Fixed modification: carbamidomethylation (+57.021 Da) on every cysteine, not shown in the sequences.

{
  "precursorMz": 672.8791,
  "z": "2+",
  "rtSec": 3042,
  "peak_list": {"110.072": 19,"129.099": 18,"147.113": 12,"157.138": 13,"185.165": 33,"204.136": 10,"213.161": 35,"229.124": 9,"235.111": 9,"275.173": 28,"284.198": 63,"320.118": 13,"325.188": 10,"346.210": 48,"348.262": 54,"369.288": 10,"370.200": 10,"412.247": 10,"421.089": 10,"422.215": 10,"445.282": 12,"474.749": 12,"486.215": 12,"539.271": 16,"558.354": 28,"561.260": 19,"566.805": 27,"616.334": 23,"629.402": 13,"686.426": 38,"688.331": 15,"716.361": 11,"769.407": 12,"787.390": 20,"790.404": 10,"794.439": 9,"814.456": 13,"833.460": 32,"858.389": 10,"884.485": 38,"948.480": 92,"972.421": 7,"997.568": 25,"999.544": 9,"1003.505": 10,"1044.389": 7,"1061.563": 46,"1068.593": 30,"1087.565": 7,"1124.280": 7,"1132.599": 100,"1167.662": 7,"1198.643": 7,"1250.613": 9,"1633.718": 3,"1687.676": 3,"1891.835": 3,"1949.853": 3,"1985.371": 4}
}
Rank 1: LVALDM[+15.9949]GALVAGAK, near certain
PTMs: oxidation on M6
Chemical formula: C59H105N15O18S
Precursor error: -3.4 ppm
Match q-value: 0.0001
Precursor neutral mass: 1343.744 Da
Assigned peaks: {"y1": 147.113, "y3": 275.173, "y4": 346.210, "y5": 445.282, "y6": 558.354, "y7": 629.402, "y8": 686.426, "y9": 833.460, "y10": 948.480, "y10^2": 474.749, "y11": 1061.563, "y12": 1132.599, "y12^2": 566.805, "y13^2": 616.334, "b2": 213.161, "b3": 284.198, "b7": 716.361, "b8": 787.390, "b10": 999.544, "b13": 1198.643, "y10-CH4SO": 884.485, "y11-CH4SO": 997.568, "a2": 185.165}

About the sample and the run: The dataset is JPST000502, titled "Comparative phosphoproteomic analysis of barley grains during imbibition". The sample: organism: Hordeum vulgare; strain: Golden Promise; material: embryo; extract: phosphopeptide enrichment (HAMMOC, titania). Peptides were generated by digestion with trypsin. Instrument | TripleTOF 5600.